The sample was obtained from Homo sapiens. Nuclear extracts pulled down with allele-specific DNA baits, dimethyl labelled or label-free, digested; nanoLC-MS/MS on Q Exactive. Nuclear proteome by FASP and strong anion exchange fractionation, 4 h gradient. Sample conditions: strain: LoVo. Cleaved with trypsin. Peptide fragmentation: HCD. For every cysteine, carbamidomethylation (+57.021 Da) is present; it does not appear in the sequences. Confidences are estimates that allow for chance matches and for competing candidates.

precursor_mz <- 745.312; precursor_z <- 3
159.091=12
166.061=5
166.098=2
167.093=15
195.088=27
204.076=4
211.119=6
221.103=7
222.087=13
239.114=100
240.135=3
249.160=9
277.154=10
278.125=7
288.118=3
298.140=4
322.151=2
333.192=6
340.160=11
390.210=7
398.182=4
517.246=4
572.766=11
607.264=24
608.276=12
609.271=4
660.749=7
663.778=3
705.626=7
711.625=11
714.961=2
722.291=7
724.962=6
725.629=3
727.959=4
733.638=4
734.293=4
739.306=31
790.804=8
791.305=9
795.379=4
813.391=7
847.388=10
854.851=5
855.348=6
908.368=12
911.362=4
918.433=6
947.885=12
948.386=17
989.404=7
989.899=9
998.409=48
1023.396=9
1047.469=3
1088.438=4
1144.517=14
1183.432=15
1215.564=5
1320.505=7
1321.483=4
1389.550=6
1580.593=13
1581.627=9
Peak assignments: 239.114: b2, 998.409: y16++, 739.306: prec-H2O+++, 607.264: y5, 948.386: y15++ isotope, 1183.432: y9, 1580.593: y12, 908.368: y7, 947.885: y15++, 159.091: immonium W, 711.625: y17+++, 340.160: b3, 1023.396: y8, 989.899: y16-NH3++, 791.305: y12++ isotope, 790.804: y12++, 660.749: y10++, 221.103: b2-H2O, 722.291: y6, 390.210: y3, 989.404: y16-H2O++, 855.348: y13++ isotope, 333.192: y2, 211.119: a2, 854.851: y13++, 517.246: b9-H2O++, 398.182: PYH internal, 288.118: TGE internal, 663.778: b11++, 322.151: b3-H2O
Top candidate: THTGEKPYHCDWDGCGWK
Certainty: 70%
Other candidates: THTGEKPYHCN(+0.98)WDGCGWK (20%)
Measured neutral mass: 2232.914 Da